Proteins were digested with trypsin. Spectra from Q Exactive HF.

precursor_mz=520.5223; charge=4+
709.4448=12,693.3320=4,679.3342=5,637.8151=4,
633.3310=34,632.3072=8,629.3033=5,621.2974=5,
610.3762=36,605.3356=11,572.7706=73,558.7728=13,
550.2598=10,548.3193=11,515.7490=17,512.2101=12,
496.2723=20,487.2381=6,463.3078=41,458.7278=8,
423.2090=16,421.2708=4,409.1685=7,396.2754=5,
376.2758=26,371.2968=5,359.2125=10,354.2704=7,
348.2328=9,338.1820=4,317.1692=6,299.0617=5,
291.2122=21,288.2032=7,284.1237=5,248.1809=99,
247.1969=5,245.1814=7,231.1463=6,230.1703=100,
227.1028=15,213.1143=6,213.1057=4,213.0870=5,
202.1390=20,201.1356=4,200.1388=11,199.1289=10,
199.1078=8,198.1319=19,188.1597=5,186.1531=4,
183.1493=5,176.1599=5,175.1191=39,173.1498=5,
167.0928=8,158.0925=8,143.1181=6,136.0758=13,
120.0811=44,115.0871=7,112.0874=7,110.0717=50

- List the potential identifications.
  (+229.16)-EHHPDAGGNPEVFSK(+229.16), 0.99

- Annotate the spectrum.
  [(376.28, "y1"), (463.31, "y2"), (610.38, "y3"), (709.44, "y4"), (359.21, "b1"), (496.27, "b2"), (633.33, "b3"), (317.17, "b3(2+)"), (423.21, "b5(2+)"), (458.73, "b6(2+)"), (487.24, "b7(2+)"), (515.75, "b8(2+)"), (572.77, "b9(2+)"), (621.30, "b10(2+)"), (605.34, "a3"), (199.11, "internal-PE-CO"), (213.09, "internal-PD"), (227.10, "internal-PE"), (284.12, "internal-PDA"), (512.21, "internal-PDAGGN"), (110.07, "Imm-H"), (120.08, "Imm-F"), (230.17, "intact tag")]

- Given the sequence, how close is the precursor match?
  The calculated m/z comes out at 520.5220, for an error of +0.7 ppm.

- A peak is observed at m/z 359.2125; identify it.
  Peak m/z 359.2125 -> b1: the first residue (E), charge 1+.

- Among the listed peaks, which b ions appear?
  b1, b2, b3, b5, b6, b7, b8, b9 and b10.

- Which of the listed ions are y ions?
  y1, y2, y3 and y4.